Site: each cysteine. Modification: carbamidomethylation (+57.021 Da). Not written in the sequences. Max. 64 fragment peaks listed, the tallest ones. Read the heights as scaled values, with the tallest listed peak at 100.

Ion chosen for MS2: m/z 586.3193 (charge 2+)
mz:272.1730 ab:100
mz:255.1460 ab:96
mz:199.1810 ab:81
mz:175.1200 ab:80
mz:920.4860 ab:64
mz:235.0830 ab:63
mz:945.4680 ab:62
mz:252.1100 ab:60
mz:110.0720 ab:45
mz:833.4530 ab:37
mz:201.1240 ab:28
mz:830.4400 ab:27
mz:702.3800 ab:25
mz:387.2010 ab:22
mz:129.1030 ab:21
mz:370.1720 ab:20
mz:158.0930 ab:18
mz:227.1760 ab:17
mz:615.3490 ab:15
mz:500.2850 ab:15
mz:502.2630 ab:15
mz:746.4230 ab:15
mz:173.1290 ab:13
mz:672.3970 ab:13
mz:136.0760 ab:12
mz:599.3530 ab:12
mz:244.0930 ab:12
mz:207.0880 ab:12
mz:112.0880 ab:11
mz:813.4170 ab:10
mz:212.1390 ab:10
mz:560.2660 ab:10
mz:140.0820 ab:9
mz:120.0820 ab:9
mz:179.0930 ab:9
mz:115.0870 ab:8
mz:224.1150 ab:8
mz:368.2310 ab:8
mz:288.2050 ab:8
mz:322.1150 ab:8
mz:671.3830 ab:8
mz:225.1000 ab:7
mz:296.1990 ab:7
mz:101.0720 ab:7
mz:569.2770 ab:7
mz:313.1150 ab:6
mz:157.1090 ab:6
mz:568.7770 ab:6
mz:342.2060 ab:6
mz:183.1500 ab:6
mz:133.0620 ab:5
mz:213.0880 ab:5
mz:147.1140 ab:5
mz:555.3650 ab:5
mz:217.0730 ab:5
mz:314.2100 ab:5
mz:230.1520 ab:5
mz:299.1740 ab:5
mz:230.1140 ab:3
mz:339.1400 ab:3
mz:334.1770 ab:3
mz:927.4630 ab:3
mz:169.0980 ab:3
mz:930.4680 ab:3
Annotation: 175.1200 = y1, 272.1730 = y2, 502.2630 = y4, 615.3490 = y5, 702.3800 = y6, 830.4400 = y7, 945.4680 = y8, 227.1760 = b2, 342.2060 = b3, 157.1090 = y1-H2O, 158.0930 = y1-NH3, 255.1460 = y2-NH3, 299.1740 = y5-H2O^2, 813.4170 = y7-NH3, 927.4630 = y8-H2O, 199.1810 = a2, 314.2100 = a3, 173.1290 = internal SL-CO, 201.1240 = internal SL, 244.0930 = internal DQ, 101.0720 = imm Q, 112.0880 = imm R-NH3
Candidate peptides: {"LIDQSLTEPR": 0.99}
Modifications: none
Monoisotopic mass: 1170.6245 Da
Stretches of unproven order: T7-E8

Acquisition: The biological material was derived from Neurospora crassa. Recorded for this sample: strain: FGSC 2489; genotype: wild type; medium: Vogel's salts, pre-grown on 2% sucrose; treatment: D-xylose; dose: 2 mM; time: 2 minute. Enzymatic digestion was performed using trypsin. MS instrument: Q Exactive.